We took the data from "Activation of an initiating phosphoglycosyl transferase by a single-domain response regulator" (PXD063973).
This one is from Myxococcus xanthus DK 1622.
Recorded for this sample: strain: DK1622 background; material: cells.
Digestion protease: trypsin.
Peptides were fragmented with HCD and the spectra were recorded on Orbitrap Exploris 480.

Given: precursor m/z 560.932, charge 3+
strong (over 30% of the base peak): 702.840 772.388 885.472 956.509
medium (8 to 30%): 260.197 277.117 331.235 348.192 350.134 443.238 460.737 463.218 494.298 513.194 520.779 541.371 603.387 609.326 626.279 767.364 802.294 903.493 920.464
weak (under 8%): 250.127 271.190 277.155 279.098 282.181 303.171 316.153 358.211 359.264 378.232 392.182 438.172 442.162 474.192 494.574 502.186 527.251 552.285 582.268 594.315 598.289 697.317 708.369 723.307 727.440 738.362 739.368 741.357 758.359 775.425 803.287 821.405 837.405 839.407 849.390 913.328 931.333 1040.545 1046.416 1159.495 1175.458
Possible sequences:
1. FEGC[Carbamidomethyl]FHGAGDPFLVK: 0.99
Modified residues: carbamidomethylation on C4; Elemental formula: C78H109N19O21S; Backbone bonds with an ion: 9 of 14; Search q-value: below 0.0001; Protein match: Glutamate-1-semialdehyde 2,1-aminomutase (hemL, Q1DFA7); Position in protein: 140-154; Taxon: Myxococcus xanthus; Residues the ladder does not order: G3-C4, G7-A8, G9-D10, L13-K15
Assigned peaks: 277.117 b2; 358.211 int(PFL); 359.264 y3; 443.238 y9-18^2; 502.186 int(GC[Carbamidomethyl]FH); 520.779 y10^2; 594.315 y11^2; 603.387 y5; 702.840 y13^2; 758.359 y14-18^2; 767.364 y14^2; 775.425 y7; 885.472 y9-18; 903.493 y9; 1040.545 y10; 1175.458 b11
Probably mixed in: YAIYDYALK/2 at m/z 560.29, with 260.197 y2; 331.235 y3; 348.192 b3; 494.298 y4; 609.326 y5; 626.279 b5; 772.388 y6; 956.509 y8